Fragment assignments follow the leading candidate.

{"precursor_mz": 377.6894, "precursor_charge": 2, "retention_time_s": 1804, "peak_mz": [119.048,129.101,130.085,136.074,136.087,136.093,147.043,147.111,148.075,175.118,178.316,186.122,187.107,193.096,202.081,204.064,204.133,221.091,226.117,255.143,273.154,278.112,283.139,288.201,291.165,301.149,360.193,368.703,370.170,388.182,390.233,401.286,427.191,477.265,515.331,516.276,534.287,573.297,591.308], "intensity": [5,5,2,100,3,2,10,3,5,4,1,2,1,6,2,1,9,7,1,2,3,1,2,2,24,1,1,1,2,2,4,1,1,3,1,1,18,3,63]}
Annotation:
  147.11 y1 +K
  204.13 y2 +G
  291.17 y3 +S
  390.23 y4 +V
  477.27 y5 +S
  534.29 y6 +G
  591.31 y7 +G
  221.09 b2 +YG
  278.11 b3 +G
  129.10 y1-H2O
  130.09 y1-NH3
  186.12 y2-H2O
  187.11 y2-NH3
  273.15 y3-H2O
  516.28 y6-H2O
  573.30 y7-H2O
  193.10 a2
  202.08 internal GGS
  301.15 internal GGSV
  136.07 imm. Y
Sequence: YGGSVSGK
Reliability: confident
PTMs: none | Monoisotopic mass: 753.3657 Da | Precursor error: -1.9 ppm | Bonds covered: 7 of 7 | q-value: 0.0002 | Measured neutral mass: 753.364 Da

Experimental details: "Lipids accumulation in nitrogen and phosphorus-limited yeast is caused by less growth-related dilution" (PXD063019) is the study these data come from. Organisms in this study: Yarrowia lipolytica and Rhodotorula toruloides. Recorded for this sample: strain: IFO0880; material: cells; method: label-free data-dependent acquisition, Orbitrap Fusion Lumos. Protease: trypsin. Fragmentation: HCD.